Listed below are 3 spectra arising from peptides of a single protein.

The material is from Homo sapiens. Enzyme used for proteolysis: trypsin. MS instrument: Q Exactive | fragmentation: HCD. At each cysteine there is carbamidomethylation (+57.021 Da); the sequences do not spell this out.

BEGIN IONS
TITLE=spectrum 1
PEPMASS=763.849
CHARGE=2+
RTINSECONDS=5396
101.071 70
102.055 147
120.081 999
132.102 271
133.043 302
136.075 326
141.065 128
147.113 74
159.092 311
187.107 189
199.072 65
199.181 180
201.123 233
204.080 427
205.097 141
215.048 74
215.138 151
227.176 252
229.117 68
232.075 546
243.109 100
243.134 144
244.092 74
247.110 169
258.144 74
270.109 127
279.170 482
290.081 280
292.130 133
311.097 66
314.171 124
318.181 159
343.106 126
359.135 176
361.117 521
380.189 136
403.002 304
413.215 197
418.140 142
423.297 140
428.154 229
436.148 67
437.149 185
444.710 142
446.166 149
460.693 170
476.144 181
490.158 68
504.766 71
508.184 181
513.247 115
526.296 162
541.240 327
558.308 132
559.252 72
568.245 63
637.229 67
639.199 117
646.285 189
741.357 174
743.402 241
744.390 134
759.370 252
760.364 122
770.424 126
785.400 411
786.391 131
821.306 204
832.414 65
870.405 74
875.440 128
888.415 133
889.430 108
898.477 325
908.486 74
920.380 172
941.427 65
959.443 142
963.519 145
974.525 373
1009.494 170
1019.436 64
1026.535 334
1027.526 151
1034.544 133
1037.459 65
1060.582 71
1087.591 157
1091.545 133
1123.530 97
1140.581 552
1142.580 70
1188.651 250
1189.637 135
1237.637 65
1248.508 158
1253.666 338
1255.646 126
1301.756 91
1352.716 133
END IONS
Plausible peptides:
1. CSTSPLLEACEFL (high)
Fragment ions: 102.055 [immonium E], 120.081 [immonium F], 132.102 [y1], 133.043 [a1], 279.170 [y2], 314.171 [internal LEA], 343.106 [internal EAC-H2O], 361.117 [internal EAC], 418.140 [b4-H2O], 436.148 [b4], 437.149 [internal CEF], 490.158 [internal EACE], 508.184 [internal ACEF], 568.245 [y4], 646.285 [b6], 741.357 [b7-H2O], 759.370 [b7], 870.405 [b8-H2O], 888.415 [b8], 941.427 [b9-H2O], 959.443 [b9], 1091.545 [y9], 1248.508 [b11]

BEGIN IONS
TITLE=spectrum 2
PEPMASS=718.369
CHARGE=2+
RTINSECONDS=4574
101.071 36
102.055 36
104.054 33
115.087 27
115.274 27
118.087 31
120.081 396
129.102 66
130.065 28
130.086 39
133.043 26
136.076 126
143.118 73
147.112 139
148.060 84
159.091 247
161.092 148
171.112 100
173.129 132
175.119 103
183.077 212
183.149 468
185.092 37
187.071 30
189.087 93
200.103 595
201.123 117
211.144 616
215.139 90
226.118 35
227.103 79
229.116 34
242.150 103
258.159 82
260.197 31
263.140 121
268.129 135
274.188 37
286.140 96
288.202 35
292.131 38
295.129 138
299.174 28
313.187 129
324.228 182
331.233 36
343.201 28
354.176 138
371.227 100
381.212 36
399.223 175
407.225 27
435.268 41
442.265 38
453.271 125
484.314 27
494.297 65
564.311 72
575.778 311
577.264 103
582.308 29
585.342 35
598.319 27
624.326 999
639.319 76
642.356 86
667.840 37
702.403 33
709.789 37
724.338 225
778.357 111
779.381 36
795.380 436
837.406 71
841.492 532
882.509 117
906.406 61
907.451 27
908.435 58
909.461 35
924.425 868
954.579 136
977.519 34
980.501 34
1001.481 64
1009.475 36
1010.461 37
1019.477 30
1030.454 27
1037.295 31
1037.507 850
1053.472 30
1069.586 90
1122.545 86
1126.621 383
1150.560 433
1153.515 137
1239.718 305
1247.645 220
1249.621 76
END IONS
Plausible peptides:
1. TSPLLEACEFLR (high)
Fragment ions: 102.055 [immonium E], 120.081 [immonium F], 133.043 [immonium C(cam)], 161.092 [a2], 175.119 [y1], 189.087 [b2], 268.129 [b3-H2O], 286.140 [b3], 288.202 [y2], 324.228 [internal PLL], 371.227 [a4], 381.212 [b4-H2O], 399.223 [b4], 435.268 [y3], 453.271 [internal PLLE], 494.297 [b5-H2O], 564.311 [y4], 624.326 [y10(2+)], 667.840 [y11(2+)], 724.338 [y5], 778.357 [y6-NH3], 795.380 [y6], 906.406 [y7-H2O], 924.425 [y7], 1037.507 [y8], 1247.645 [y10]

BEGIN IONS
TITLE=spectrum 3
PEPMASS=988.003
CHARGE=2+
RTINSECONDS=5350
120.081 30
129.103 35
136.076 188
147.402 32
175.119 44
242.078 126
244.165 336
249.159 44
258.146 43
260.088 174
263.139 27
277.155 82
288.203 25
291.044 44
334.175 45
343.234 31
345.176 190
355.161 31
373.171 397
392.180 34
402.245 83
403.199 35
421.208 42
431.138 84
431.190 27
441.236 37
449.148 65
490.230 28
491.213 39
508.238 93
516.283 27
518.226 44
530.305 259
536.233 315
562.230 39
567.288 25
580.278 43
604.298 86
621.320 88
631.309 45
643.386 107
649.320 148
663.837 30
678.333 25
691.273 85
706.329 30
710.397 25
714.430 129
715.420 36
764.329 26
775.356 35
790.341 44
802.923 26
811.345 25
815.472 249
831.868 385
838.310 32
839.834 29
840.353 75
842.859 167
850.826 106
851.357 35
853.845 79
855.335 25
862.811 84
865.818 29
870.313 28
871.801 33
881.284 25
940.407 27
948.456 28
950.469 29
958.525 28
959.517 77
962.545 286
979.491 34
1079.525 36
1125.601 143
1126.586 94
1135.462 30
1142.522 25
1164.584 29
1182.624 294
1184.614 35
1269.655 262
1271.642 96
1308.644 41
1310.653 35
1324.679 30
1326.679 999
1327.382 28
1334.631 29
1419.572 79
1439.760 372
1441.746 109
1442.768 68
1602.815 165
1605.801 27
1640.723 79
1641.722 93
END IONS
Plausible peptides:
1. DSGLYLGSGYFTAIQNLR (high)
Fragment ions: 120.081 [immonium F], 136.076 [immonium Y], 175.119 [y1], 242.078 [b3-H2O], 249.159 [internal LY-CO], 258.146 [internal SGL], 260.088 [b3], 277.155 [internal LY], 288.203 [y2], 334.175 [internal GLY], 345.176 [a4], 355.161 [b4-H2O], 373.171 [b4], 402.245 [y3], 421.208 [internal SGLY], 508.238 [a5], 518.226 [b5-H2O], 530.305 [y4], 536.233 [b5], 621.320 [a6], 631.309 [b6-H2O], 643.386 [y5], 649.320 [b6], 663.837 [y12(2+)], 714.430 [y6], 775.356 [b8-H2O], 815.472 [y7], 962.545 [y8], 979.491 [parent-NH3(2+)], 1125.601 [y9], 1142.522 [b11-H2O], 1182.624 [y10], 1269.655 [y11], 1326.679 [y12], 1439.760 [y13], 1602.815 [y14]

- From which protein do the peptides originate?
  Lactotransferrin (LTF, P02788).

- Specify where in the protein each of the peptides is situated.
  DSGLYLGSGYFTAIQNLR (334-351), CSTSPLLEACEFL (696-708), TSPLLEACEFLR (698-709).

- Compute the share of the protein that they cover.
  The peptides include 32 of the 710 residues of the protein (5%).